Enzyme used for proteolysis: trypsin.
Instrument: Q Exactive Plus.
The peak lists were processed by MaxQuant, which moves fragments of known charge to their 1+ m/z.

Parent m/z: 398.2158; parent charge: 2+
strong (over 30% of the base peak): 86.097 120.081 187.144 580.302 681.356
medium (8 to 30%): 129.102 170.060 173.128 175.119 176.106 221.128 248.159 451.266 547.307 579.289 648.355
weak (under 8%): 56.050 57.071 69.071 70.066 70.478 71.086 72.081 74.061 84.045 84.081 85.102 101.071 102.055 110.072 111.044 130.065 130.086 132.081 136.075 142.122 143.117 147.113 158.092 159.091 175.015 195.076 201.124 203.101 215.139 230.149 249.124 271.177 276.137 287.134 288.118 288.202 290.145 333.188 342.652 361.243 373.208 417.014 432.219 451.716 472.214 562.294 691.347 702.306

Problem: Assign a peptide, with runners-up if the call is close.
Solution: FTADITK (95%)

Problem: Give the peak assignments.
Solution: 147.113 = y1, 248.159 = y2, 361.243 = y3, 547.307 = y5, 648.355 = y6, 249.124 = b2, 129.102 = y1-H2O, 130.086 = y1-NH3, 230.149 = y2-H2O, 221.128 = a2, 187.144 = internal IT-CO, 215.139 = internal IT, 288.118 = internal TAD, 74.061 = imm T, 84.081 = imm K-NH3, 86.097 = imm L/I, 120.081 = imm F

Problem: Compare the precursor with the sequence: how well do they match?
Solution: Error -0.5 ppm vs. calculated m/z 398.2160.